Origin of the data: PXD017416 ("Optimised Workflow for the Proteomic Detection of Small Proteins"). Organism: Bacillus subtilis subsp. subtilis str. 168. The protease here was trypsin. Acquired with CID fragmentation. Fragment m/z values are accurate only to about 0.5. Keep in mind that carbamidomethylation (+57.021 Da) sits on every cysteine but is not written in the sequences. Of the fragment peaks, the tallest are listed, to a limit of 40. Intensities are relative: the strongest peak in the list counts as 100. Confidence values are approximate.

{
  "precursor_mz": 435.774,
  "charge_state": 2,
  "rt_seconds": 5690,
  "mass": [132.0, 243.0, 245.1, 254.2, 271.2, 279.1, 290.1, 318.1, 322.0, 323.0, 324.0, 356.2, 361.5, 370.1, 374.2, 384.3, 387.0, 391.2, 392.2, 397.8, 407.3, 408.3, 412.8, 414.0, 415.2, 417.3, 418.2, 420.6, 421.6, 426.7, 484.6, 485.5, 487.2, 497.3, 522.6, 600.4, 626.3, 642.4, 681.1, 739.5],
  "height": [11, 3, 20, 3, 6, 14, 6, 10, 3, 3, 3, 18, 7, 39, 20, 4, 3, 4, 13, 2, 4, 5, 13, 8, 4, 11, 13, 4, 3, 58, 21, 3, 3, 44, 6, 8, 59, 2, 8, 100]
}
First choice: NRLLELL (prob. 99%)
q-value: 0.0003
Assignments: b6 at 739.5 | b5 at 626.3 | prec-H2O(2+) at 426.7 | b4 at 497.3 | y3 at 374.2 | y2 at 245.1 | a3 or y3-H2O at 356.2 | y1 at 132.0 | y5 at 600.4 | b2 at 271.2 | b3 at 384.3 | b2-NH3 at 254.2 | y4 at 487.2 | a2 at 243.0